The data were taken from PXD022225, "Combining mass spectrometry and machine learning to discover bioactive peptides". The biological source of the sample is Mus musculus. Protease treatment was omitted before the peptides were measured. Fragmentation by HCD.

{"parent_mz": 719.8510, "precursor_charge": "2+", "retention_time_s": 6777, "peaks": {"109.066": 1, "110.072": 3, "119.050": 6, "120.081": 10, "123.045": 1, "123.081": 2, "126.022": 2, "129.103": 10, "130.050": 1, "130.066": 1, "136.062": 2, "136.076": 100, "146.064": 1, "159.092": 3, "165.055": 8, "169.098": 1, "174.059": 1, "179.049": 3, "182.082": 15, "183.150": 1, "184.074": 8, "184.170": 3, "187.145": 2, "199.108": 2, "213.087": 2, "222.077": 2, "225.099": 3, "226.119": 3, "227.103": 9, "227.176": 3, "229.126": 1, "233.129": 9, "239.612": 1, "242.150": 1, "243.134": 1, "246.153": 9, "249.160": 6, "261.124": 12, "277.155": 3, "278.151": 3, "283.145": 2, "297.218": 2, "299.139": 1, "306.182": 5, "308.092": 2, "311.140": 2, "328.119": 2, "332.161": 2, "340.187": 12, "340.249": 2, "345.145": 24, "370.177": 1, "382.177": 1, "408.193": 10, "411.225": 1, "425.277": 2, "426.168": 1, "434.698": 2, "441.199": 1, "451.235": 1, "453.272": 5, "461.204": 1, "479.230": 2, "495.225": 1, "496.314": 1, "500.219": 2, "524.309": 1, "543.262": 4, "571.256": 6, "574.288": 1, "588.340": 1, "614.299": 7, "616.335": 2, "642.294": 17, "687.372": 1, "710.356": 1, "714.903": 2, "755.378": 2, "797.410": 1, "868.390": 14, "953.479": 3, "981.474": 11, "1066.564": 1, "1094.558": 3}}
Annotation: y_1 +Y 182.082, y_2 +Y 345.145, y_6 797.410, b_2 +PY 261.124, b_3 +F 408.193, b_4 +Y 571.256, b_5 +A 642.294, b_7 +PE 868.390, b_8 +L 981.474, b_9 +L 1094.558, a_2 233.129, a_4 543.262, a_5 614.299, a_8 953.479, a_9 1066.564, int AP 169.098, int PE-CO 199.108, int PE 227.103, int LL 227.176, int EL 243.134, int LY-CO 249.160, int LY 277.155, int YF-CO 283.145, int YF 311.140, int YAP 332.161, int PEL 340.187, int FYA 382.177, int APEL 411.225, int PELL 453.272, int YAPE 461.204, int FYAP 479.230, int PELLY 616.335, immonium F 120.081, immonium Y 136.076
Putative peptide: PYFYAPELLYY
Certainty: 99%
PTMs: none
Chemical formula: C75H95N11O18
Share of listed intensity explained: 71%
Cleavages seen: 8 of 10
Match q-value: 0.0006
Order not shown by the fragments: P1-Y2, P6-E7